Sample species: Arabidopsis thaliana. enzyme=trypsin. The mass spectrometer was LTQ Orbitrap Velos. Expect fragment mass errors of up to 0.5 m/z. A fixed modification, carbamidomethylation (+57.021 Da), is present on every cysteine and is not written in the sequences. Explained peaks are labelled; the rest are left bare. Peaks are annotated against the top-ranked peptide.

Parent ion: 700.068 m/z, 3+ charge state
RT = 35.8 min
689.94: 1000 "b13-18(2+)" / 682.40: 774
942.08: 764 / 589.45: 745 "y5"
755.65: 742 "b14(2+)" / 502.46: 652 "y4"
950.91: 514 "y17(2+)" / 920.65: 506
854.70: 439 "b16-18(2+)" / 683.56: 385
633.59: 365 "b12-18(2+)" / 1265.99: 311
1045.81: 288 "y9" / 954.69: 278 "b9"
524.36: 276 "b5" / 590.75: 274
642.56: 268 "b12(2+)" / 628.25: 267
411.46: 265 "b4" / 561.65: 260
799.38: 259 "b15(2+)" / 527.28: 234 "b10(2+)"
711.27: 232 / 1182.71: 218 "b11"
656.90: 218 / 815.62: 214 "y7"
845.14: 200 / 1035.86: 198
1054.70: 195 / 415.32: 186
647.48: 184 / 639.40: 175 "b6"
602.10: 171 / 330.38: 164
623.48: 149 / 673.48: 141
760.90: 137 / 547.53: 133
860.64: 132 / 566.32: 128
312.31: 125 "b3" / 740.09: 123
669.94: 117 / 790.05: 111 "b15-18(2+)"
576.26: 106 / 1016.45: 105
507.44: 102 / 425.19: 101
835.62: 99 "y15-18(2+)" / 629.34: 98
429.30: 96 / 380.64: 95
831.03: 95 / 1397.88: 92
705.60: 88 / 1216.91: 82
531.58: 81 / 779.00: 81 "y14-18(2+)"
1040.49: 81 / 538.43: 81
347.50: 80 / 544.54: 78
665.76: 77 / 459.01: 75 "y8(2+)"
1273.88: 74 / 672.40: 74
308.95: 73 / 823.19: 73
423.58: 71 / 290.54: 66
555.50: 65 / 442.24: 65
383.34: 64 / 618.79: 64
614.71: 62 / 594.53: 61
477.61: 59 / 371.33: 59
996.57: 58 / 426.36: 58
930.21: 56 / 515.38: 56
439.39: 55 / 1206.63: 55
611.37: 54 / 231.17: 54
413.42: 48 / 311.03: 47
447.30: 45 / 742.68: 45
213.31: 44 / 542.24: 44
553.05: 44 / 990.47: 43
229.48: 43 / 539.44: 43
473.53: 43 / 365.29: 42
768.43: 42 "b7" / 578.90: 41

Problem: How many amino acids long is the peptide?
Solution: It has 19 residues.

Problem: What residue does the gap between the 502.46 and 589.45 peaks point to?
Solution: Subtraction gives 86.99, which matches the residue mass of serine (S) (87.03).

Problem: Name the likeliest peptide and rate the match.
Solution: VVLVIDEEGVETLLSELLK
Assignment confidence: 99%

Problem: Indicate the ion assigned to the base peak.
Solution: For m/z 689.94, the assignment is b13-18(2+): the first 13 residues (VVLVIDEEGVETL), charge 2+ after loss of water.

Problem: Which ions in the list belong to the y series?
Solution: y4, y5, y7, y8, y9 and y17.

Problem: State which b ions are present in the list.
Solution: b3, b4, b5, b6, b7, b9, b10, b11, b12, b14 and b15.